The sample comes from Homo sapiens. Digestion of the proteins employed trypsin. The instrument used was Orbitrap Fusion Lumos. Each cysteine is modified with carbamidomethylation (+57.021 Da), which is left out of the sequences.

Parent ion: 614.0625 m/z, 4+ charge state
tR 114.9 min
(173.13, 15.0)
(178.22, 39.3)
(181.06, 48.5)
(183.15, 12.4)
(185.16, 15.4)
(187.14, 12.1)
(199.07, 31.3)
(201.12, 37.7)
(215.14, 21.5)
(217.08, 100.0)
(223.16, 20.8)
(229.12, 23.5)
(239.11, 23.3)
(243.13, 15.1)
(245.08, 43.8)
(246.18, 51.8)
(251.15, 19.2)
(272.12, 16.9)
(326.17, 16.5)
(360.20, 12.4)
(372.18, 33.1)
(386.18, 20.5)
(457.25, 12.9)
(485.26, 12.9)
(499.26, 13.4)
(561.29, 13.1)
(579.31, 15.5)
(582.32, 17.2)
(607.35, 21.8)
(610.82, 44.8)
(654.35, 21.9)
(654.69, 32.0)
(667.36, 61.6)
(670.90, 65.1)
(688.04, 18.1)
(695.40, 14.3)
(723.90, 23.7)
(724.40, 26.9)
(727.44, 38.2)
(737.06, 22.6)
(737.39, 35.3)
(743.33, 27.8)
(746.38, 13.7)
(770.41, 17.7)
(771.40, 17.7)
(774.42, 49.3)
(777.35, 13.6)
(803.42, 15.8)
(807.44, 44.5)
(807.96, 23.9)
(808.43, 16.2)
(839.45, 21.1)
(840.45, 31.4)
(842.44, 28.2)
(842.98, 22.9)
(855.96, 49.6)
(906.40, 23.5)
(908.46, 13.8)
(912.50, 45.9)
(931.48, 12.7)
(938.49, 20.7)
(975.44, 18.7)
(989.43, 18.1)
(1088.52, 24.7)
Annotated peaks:
* 246.18 = y2 +VK
* 561.29 = y9++
* 610.82 = y10++ +V
* 667.36 = y11++ +I
* 723.90 = y12++ +L
* 774.42 = y13++ +T
* 855.96 = y14++ +Y
* 912.50 = y15++ +L
* 654.35 = y16+++ +H
* 688.04 = y17+++ +T
* 737.06 = y18+++ +F
* 245.08 = b2 +DE
* 743.33 = b6
* 372.18 = b6++
* 906.40 = b7 +Y
* 989.43 = b8-H2O
* 217.08 = a2
* 386.18 = internal-FTH
* 499.26 = internal-FTHL
* 654.69 = y16+++ 13C
* 724.40 = y12++ 13C
* 737.39 = y18+++ 13C
Shortlist:
1. DEFTHLYTLIVRPDNTYEVK: firm
Mods: none
Neutral mass: 2452.221 Da